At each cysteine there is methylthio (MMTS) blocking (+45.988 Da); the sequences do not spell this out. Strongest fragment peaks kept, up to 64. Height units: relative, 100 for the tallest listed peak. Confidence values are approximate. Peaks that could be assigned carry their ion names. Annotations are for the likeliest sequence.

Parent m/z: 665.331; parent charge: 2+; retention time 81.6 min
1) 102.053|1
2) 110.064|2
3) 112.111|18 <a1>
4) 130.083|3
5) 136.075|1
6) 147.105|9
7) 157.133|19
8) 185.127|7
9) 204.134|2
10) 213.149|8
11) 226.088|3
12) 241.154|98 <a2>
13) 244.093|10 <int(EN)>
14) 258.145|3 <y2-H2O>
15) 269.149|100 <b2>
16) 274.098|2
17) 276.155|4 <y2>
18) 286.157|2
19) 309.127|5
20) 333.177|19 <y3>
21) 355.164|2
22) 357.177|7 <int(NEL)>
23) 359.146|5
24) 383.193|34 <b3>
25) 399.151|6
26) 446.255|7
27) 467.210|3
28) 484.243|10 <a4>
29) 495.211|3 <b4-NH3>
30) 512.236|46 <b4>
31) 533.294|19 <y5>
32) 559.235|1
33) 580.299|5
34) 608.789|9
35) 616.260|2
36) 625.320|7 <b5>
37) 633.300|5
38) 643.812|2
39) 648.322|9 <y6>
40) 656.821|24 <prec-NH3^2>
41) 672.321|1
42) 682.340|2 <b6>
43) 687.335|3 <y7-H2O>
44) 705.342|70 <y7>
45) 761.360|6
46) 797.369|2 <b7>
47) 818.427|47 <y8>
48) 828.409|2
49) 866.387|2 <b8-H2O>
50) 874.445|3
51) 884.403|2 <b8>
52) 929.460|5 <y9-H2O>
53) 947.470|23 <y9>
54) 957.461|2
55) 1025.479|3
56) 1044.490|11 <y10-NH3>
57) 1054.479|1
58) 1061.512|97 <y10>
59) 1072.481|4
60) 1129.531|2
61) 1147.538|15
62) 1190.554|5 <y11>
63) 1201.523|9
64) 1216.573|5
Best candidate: [Delta:H(2)C(2)]-IENELGDSLGEK - moderate

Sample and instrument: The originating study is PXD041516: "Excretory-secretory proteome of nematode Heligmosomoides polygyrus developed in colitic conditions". The sample originates from Heligmosomoides polygyrus bakeri. Experimental condition: material: excretory-secretory products; time: L4 stage (6 days post infection). The sample was digested using trypsin. Instrument = LTQ Orbitrap Elite.